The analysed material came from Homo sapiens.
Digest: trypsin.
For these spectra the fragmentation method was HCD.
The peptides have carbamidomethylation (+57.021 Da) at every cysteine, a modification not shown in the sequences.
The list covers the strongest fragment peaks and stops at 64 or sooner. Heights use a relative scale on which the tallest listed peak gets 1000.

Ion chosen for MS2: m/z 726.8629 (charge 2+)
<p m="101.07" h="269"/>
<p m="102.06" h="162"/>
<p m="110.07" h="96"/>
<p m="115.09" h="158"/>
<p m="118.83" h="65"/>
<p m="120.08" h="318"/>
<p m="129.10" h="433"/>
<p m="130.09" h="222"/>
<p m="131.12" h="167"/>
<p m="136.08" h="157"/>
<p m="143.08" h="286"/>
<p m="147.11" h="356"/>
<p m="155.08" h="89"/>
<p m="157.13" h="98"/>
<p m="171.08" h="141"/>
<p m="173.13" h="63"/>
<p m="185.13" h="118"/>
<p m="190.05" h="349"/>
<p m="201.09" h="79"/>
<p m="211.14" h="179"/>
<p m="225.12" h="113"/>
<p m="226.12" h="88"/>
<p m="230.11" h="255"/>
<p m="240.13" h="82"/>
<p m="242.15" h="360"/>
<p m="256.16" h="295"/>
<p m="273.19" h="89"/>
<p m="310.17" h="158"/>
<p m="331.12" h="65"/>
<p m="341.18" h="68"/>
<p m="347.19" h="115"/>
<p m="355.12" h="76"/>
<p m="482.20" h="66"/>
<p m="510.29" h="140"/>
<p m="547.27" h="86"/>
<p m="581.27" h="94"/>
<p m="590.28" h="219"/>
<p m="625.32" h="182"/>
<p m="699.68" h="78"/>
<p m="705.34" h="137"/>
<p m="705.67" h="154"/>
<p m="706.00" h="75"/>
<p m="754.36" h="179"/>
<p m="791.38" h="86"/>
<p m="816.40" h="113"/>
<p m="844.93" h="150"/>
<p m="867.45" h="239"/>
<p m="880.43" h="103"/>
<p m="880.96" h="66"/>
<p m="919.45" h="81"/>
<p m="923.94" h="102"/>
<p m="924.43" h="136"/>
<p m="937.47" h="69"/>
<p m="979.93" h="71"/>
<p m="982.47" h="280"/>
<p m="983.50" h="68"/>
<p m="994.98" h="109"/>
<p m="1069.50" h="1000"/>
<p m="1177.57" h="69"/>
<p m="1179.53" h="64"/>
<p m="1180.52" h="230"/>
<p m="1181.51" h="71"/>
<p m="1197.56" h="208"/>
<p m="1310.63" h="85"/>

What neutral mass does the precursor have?
Result 1451.711 Da; calc: (m/z − 1.00728) × 2.

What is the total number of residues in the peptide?
13 residues.

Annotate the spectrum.
1069.50 y9
129.10 y1-H2O
242.15 int(LQ)
147.11 y1
256.16 b3
143.08 b2
982.47 y8
101.07 imm Q
867.45 y7
1180.52 y10-NH3
130.09 y1-NH3
590.28 y10-H2O++
1197.56 y10
625.32 y5
754.36 y6
102.06 imm E
115.09 a2
310.17 y2
136.08 imm Y
510.29 y4
185.13 int(AL)
157.13 int(AL-CO)
331.12 int(QSD)

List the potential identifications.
{"AALQSDLEDSLYK": "almost certain, 99%"}

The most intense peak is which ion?
The annotation at m/z 1069.50 is y9, which stands for the last 9 residues (SDLEDSLYK), charge 1+.